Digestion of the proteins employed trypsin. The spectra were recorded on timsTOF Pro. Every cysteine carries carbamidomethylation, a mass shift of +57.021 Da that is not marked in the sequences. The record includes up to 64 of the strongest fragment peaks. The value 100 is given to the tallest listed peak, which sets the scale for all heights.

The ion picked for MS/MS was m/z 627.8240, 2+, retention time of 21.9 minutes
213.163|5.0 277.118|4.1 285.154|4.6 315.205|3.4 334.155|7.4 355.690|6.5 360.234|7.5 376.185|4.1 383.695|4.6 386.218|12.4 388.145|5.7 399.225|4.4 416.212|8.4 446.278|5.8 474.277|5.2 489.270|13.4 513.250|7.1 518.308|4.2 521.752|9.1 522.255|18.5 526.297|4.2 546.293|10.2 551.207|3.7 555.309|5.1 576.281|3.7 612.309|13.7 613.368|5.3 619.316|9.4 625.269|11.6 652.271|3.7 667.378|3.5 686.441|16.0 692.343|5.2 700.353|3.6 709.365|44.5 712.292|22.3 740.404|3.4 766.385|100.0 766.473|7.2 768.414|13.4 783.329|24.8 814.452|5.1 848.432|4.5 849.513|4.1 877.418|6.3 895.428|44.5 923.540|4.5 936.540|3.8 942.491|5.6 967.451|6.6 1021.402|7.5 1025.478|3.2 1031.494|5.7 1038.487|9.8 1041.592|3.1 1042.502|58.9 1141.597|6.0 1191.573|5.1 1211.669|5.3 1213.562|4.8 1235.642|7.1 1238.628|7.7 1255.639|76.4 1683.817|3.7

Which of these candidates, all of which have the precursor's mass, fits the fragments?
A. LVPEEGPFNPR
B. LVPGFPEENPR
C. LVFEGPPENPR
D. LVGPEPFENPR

C, that is, LVFEGPPENPR.

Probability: 0.99
Fragment ions: 386.218 [y3+], 612.309 [y5+], 709.365 [y6+], 766.385 [y7+], 383.695 [y7++], 895.428 [y8+], 1042.502 [y9+], 521.752 [y9++], 213.163 [b2+], 360.234 [b3+], 489.270 [b4+], 546.293 [b5+], 740.404 [b7+], 692.343 [y6-NH3+], 877.418 [y8-H2O+], 1025.478 [y9-NH3+], 619.316 [p-NH3++], 277.118 [internal FE], 376.185 [internal VFE]